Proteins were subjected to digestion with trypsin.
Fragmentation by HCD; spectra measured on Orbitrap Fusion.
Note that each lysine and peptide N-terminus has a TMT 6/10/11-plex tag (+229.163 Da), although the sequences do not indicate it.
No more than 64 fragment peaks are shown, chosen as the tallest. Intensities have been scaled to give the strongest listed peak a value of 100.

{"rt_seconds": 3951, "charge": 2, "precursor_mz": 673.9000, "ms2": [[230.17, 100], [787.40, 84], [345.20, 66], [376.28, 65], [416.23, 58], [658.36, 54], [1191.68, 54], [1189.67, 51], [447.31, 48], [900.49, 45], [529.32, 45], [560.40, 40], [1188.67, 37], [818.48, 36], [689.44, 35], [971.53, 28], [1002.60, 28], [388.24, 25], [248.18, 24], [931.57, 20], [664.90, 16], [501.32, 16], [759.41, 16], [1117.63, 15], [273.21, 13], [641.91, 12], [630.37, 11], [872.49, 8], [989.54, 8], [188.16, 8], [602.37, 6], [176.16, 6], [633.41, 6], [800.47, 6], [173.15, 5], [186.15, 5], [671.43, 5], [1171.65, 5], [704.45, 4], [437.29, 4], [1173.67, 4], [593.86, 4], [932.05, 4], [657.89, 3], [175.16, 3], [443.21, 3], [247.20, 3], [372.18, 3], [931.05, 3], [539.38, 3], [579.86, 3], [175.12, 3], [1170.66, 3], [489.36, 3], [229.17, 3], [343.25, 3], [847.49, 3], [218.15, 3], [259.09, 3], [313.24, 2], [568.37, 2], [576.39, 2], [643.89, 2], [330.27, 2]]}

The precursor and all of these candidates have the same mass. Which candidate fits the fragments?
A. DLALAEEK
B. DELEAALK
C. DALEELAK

C - DALEELAK.

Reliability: very strong, 99%
Peak identities:
  230.17 cleaved tag
  787.40 b5
  345.20 b1
  376.28 y1
  416.23 b2
  658.36 b4
  447.31 y2
  900.49 b6
  529.32 b3
  560.40 y3
  818.48 y5
  689.44 y4
  971.53 b7
  1002.60 y7
  388.24 a2
  931.57 y6
  664.90 prec-H2O 2+
  501.32 a3
  759.41 a5
  630.37 a4
  872.49 a6
  800.47 y5-H2O
  671.43 y4-H2O
  443.21 int(ALEE)
  372.18 int(LEE)
  259.09 int(EE)